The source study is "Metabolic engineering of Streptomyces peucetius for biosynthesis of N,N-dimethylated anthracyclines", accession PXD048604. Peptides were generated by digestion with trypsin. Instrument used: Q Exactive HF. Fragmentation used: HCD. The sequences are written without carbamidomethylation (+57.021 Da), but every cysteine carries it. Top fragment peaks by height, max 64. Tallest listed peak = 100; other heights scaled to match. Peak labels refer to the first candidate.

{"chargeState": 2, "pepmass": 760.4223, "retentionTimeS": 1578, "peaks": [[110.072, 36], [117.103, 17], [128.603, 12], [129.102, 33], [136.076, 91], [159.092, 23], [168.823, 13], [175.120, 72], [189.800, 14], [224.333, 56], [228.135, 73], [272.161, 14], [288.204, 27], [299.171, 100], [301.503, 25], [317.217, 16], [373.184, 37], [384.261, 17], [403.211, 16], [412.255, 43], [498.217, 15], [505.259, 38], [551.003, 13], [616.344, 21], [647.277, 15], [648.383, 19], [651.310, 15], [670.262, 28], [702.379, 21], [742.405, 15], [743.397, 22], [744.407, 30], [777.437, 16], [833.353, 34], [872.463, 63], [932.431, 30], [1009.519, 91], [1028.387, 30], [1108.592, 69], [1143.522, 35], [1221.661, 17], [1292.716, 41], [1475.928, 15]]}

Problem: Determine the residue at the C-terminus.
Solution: It is arginine (R).

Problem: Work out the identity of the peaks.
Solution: 175.120: y1 +R, 288.204: y2 +L, 616.344: y5 +AQE, 744.407: y6 +Q, 872.463: y7 +Q, 1009.519: y8 +H, 505.259: y8^2, 1108.592: y9 +V, 1221.661: y10 +I, 1292.716: y11 +A, 228.135: b2 +VQ, 299.171: b3 +A, 412.255: b4 +I, 648.383: b6 +VH, 702.379: y12-NH3^2, 384.261: a4, 110.072: immonium H

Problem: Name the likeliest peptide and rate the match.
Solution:
1) VQAIVHQQAQELR, 0.99

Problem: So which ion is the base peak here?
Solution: The signal at m/z 299.171 corresponds to b3, namely the first 3 residues (VQA), charge 1+.

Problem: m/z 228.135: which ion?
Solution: It is b2 at m/z 228.135: the first 2 residues (VQ), charge 1+.

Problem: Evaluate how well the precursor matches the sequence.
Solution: From the calculated m/z, 760.4206, an error of +2.2 ppm follows.